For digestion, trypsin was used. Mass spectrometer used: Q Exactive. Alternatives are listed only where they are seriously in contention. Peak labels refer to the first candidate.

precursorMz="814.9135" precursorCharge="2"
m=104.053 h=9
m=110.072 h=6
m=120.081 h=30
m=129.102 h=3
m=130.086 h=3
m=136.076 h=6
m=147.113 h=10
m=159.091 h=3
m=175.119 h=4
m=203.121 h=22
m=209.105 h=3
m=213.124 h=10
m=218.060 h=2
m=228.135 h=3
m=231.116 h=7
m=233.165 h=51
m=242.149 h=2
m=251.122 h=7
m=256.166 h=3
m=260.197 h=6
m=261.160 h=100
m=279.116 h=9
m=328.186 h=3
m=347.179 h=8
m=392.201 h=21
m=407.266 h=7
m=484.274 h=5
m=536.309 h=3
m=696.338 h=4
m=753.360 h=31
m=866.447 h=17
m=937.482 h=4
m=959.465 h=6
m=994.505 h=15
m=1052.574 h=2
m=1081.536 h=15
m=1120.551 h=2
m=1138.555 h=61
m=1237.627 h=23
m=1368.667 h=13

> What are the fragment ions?
104.053 → imm M
120.081 → imm F
129.102 → y1-H2O+
130.086 → y1-NH3+
147.113 → y1+
203.121 → internal MV-CO
218.060 → internal GC(cam)
231.116 → internal MV
233.165 → a2+
242.149 → internal GAL
251.122 → internal FM-CO
260.197 → y2+
261.160 → b2+
279.116 → internal FM
392.201 → b3+
407.266 → y3+
536.309 → y4+
696.338 → y5+
753.360 → y6+
866.447 → y7+
937.482 → y8+
994.505 → y9+
1081.536 → y10+
1120.551 → y11-H2O+
1138.555 → y11+
1237.627 → y12+
1368.667 → y13+

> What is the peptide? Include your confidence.
IFMVGSGALGC(cam)EFLK
Chance of being right: 0.99

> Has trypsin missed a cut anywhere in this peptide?
It has none.